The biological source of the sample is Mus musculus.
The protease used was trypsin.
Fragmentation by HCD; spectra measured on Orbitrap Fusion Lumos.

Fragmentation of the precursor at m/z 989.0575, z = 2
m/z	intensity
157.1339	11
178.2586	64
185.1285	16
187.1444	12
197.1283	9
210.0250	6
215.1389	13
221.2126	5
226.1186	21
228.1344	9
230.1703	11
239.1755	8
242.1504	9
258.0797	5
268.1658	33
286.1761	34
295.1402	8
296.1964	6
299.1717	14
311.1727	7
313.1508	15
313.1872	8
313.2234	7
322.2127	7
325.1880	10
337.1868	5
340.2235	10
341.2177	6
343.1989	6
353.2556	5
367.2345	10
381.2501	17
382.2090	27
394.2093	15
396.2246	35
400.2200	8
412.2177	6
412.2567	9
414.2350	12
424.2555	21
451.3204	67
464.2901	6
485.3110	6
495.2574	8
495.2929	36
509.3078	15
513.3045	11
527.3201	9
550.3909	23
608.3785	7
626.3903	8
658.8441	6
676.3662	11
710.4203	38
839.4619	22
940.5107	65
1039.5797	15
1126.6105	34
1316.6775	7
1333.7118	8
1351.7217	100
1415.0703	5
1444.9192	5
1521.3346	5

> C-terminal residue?
K = lysine.

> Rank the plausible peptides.
AITIAGVPQSVTEC(cam)VK(tmtpro)
Conf.: 99%

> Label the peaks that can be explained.
157.1339 a_2, 185.1285 b_2, 187.1444 int IT-28, 197.1283 int VP, 215.1389 int IT, 226.1186 int PQ, 228.1344 int AGV, 242.1504 int IAG, 268.1658 b_3-18, 286.1761 b_3, 295.1402 int PQS-18, 313.1508 int PQS, 325.1880 int VPQ, 341.2177 int IAGV, 343.1989 int TIAG, 381.2501 b_4-18, 382.2090 int GVPQ, 412.2177 int VPQS, 451.3204 y_1, 509.3078 b_6-18, 527.3201 b_6, 550.3909 y_2, 608.3785 b_7-18, 626.3903 b_7, 676.3662 y_9^2, 710.4203 y_3, 839.4619 y_4, 940.5107 y_5, 1039.5797 y_6, 1126.6105 y_7, 1333.7118 y_9-18, 1351.7217 y_9

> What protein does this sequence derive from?
Poly(rC)-binding protein 1 (Pcbp1, P60335), residues 145 to 160.

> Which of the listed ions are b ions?
b2, b3, b6 and b7.